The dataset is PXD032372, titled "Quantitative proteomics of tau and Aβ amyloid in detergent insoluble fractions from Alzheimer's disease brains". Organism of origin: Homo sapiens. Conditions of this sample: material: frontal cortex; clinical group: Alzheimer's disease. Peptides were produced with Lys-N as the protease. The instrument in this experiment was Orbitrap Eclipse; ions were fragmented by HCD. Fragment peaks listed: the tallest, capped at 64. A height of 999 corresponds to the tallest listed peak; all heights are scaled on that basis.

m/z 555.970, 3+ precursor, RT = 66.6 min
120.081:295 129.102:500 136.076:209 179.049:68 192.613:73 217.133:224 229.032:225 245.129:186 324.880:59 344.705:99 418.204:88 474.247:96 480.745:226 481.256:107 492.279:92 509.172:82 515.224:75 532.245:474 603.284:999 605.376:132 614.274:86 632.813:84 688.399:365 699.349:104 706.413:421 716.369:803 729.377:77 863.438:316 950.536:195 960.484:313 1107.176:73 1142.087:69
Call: KVYTLTPFLANNRE
Assignment confidence: secure, 99%
Formula: C76H120N20O22
Cleavages seen: 8 of 13
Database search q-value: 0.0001
Organism: Homo sapiens
Observed mass: 1664.888 Da
Stretches of unproven order: K1-T4, N12-E14
Ion assignments: 120.081 -> imm(F); 136.076 -> imm(Y); 217.133 -> int. PF-CO; 245.129 -> int. PF; 344.705 -> b6-H2O++; 418.204 -> y3; 480.745 -> y8++; 492.279 -> b4; 515.224 -> y4-NH3; 532.245 -> y4; 603.284 -> y5; 605.376 -> b5; 688.399 -> b6-H2O; 699.349 -> y6-NH3; 706.413 -> b6; 716.369 -> y6; 863.438 -> y7; 950.536 -> b8; 960.484 -> y8